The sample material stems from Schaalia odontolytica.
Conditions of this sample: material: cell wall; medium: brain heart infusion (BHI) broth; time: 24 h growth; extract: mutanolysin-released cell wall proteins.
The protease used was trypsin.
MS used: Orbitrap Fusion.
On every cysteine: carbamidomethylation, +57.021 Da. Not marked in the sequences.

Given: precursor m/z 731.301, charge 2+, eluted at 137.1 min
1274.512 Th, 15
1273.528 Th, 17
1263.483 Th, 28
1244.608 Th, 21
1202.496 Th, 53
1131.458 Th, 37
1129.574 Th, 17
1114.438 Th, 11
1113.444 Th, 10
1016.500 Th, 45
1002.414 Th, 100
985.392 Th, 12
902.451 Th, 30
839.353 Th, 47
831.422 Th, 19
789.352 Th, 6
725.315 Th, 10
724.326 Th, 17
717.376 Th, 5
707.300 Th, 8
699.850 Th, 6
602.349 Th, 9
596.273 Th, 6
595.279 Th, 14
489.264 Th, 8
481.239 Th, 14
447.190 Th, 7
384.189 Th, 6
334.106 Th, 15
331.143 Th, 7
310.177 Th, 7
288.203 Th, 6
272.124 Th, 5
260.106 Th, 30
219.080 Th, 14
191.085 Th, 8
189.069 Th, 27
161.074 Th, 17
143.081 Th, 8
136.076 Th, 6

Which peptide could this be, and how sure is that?
1. GMAAEYDENGNYK - very high, 99%

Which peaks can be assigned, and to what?
310.177 y2 | 481.239 y4 | 595.279 y5 | 724.326 y6 | 839.353 y7 | 1002.414 y8 | 1131.458 y9 | 1202.496 y10 | 1273.528 y11 | 189.069 b2 | 260.106 b3 | 331.143 b4 | 707.300 y6-NH3 | 985.392 y8-NH3 | 1113.444 y9-H2O | 1114.438 y9-NH3 | 161.074 a2 | 143.081 AA internal | 272.124 AAE internal | 136.076 immonium Y

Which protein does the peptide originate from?
Small ribosomal subunit protein bS1 (rpsA, A0A0V8RR48), residues 379 to 391 (not unique: other genes encoding it, 1).

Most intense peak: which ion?
That's y8 at m/z 1002.414, in other words the last 8 residues (YDENGNYK), charge 1+.

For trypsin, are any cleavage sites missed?
No missed sites.

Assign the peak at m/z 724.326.
Ion y6 is the peak at m/z 724.326: the last 6 residues (ENGNYK), charge 1+.